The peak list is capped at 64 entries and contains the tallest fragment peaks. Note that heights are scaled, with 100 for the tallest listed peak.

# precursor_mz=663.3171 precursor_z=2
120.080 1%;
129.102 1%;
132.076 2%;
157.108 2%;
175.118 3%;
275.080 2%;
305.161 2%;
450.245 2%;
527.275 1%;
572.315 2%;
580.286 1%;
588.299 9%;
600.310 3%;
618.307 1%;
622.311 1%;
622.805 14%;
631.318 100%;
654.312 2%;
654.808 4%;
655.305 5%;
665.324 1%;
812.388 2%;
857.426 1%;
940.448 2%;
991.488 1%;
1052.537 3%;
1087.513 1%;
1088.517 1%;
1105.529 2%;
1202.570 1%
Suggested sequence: RNSLEM[Oxidation]EQFR
Estimated confidence: very likely, 90%
PTMs: oxidation on M6
Chemical formula: C54H88N18O19S
Precursor mass error: +0.2 ppm
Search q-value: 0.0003
Measured neutral mass: 1324.620 Da
Assignments:
120.080 1% "immonium F";
129.102 1% "?";
132.076 2% "?";
157.108 2% "y1-18";
175.118 3% "y1";
275.080 2% "?";
305.161 2% "y2-17";
450.245 2% "y3";
527.275 1% "?";
572.315 2% "a5";
580.286 1% "?";
588.299 9% "?";
600.310 3% "b5";
618.307 1% "?";
622.311 1% "?";
622.805 14% "?";
631.318 100% "prec-64^2";
654.312 2% "prec-18^2";
654.808 4% "prec-17^2";
655.305 5% "prec-17^2 M+1";
665.324 1% "?";
812.388 2% "b7-64";
857.426 1% "?";
940.448 2% "b8-64";
991.488 1% "y8-64";
1052.537 3% "?";
1087.513 1% "b9-64";
1088.517 1% "b9-64 M+1";
1105.529 2% "y9-64";
1202.570 1% "?"

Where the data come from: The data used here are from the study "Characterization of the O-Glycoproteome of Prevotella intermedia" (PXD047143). The sample was taken from Prevotella intermedia ATCC 25611 = DSM 20706. Recorded for this sample: strain: ATCC 25611. The peptides result from digestion with trypsin. Acquired on Orbitrap Fusion Lumos.